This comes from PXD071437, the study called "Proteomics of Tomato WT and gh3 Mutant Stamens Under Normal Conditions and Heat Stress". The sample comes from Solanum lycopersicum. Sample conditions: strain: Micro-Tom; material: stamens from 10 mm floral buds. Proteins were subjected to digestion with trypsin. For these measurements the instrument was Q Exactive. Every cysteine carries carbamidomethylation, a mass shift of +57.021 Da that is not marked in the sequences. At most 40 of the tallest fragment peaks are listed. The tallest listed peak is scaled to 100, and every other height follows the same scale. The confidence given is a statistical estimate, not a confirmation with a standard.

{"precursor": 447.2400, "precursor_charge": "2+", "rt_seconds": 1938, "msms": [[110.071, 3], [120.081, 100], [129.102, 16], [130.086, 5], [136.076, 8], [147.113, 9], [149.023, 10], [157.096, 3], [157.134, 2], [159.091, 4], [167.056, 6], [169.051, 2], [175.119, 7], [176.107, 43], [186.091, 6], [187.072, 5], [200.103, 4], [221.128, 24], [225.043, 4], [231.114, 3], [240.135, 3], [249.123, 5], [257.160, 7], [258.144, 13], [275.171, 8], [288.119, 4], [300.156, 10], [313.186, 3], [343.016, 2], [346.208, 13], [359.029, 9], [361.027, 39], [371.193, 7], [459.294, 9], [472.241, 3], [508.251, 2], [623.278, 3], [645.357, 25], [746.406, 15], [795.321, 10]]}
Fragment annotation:
y(1) 147.113
y(2) 275.171
y(3) 346.208
y(4) 459.294
y(6) 645.357
y(7) 746.406
b(2) 249.123
y(1)-18 129.102
y(1)-17 130.086
y(2)-18 257.160
y(2)-17 258.144
b(2)-18 231.114
a(2) 221.128
internal GE 187.072
internal AQ 200.103
internal TGE 288.119
internal GEL 300.156
internal LAQ 313.186
internal GELA 371.193
imm F 120.081
First choice: FTGELAQK, 99%
Modified residues: none | Theoretical neutral mass: 892.4654 Da | Precursor error: +0.0 ppm | Backbone bonds with an ion: 6 of 7 | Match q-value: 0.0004 | Precursor neutral mass: 892.465 Da | Stretches of unproven order: G3-E4